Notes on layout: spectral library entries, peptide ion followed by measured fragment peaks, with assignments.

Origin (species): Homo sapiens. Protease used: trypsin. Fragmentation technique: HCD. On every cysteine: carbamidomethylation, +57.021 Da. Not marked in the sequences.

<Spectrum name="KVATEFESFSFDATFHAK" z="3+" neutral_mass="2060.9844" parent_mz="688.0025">
<productMz>110.072 120.081 129.102 136.076 175.119 207.112 209.103 217.097 218.149 233.164 235.108 261.158 277.118 284.008 285.134 315.040 350.134 352.231 355.208 370.244 471.987 496.988 502.276 527.303 529.299 572.247 603.324 643.284 656.348 674.362 678.849 679.334 685.344 789.387 805.409 874.437 892.446 936.462 989.518 1023.492</productMz>
<intensity>9 100 34 8 9 29 13 7 7 6 12 6 8 7 6 22 6 6 15 7 6 6 13 20 7 7 17 6 6 29 6 6 7 33 6 13 10 17 14 24</intensity>
<label>"immonium H" "immonium F" "y1-H2O" "" "" "internal SF-CO" "internal HA" "internal SF-H2O" "y2" "" "internal SF" "" "internal EF" "" "internal FH" "" "internal SFD" "" "y3" "" "" "" "y4" "" "b5" "" "y5" "" "y6-H2O" "y6" "" "" "" "y7" "b7" "b8-H2O" "b8" "y8" "" "y9"</label>
</Spectrum>
Posterior probability: 0.99

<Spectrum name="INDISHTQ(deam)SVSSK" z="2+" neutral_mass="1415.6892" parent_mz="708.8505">
<productMz>102.055 110.071 129.102 130.086 147.112 155.081 173.091 175.118 183.076 201.086 228.133 230.076 234.144 245.076 301.129 321.176 343.160 428.249 507.274 537.773 595.289 597.281 636.315 652.308 654.793 657.794 699.843 700.339 712.307 737.365 776.828 841.351 874.427 898.426 898.862 961.456 963.382 1074.545 1113.557 1189.563</productMz>
<intensity>33 20 33 16 25 28 23 26 23 11 31 15 31 17 35 39 100 12 16 12 18 12 11 44 22 11 17 28 20 34 27 23 27 11 34 70 23 12 15 19</intensity>
<label>"" "immonium H" "y1-H2O" "y1-NH3" "y1" "" "" "" "" "" "b2" "internal ND" "y2" "" "" "y3" "b3" "" "y5" "y10²⁺" "y11²⁺" "" "y6" "y12²⁺" "" "" "precursor-H2O²⁺" "precursor-NH3²⁺" "" "y7" "" "" "y8" "" "" "y9" "" "y10" "" "y11"</label>
</Spectrum>
Posterior probability: 0.99